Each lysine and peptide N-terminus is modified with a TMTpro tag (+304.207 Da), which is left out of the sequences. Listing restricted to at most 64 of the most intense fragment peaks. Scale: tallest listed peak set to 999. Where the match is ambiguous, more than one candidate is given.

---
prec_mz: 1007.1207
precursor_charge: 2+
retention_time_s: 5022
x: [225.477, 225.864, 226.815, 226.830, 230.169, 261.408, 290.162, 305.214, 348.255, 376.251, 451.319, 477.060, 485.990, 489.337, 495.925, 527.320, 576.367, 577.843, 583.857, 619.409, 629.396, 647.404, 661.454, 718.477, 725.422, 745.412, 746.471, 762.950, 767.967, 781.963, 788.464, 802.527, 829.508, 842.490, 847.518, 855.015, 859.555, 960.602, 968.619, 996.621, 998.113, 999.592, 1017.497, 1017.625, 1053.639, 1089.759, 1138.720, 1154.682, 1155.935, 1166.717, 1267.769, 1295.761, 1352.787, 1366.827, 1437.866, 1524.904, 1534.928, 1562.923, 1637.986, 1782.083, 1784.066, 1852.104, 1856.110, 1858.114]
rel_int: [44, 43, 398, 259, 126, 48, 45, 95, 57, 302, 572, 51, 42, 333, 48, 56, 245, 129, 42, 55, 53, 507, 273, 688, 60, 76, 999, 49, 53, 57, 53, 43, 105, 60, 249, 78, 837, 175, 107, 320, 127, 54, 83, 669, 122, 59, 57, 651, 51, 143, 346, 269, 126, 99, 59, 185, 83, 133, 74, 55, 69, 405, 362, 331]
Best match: AISAVIHGLEGPIK - 99%
Modifications: only the fixed ones
Theoretical neutral mass: 2012.2279 Da
Error: -0.5 ppm
From protein: Copper-containing nitrite reductase (Bd2608, Q6MK08)
Protein positions: 406-419
Taxon: Bdellovibrio bacteriovorus
Interpreted peaks: 305.214: cleaved tag, 348.255: a1, 376.251: b1, 451.319: y1, 489.337: b2, 527.320: b8^2, 576.367: b3, 577.843: y8^2, 583.857: b9^2, 619.409: a4, 629.396: b4-18, 647.404: b4, 661.454: y3, 718.477: y4, 725.422: b12^2, 746.471: b5, 762.950: y12^2, 781.963: b13^2, 829.508: y5-18, 847.518: y5, 859.555: b6, 960.602: y6, 968.619: a7, 996.621: b7, 998.113: prec-18^2, 1017.625: y7, 1053.639: b8, 1138.720: a9, 1154.682: y8, 1166.717: b9, 1267.769: y9, 1295.761: b10, 1352.787: b11, 1366.827: y10, 1437.866: y11, 1524.904: y12, 1534.928: a13, 1562.923: b13, 1637.986: y13

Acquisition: Sampled organism(s): Bdellovibrio bacteriovorus HD100. Experimental condition: strain: HD100 and K-12 MG1655; material: cell pellet; genotype: wild type; medium: Ca/HEPES buffer. enzyme=trypsin. Measured on Orbitrap Fusion Lumos.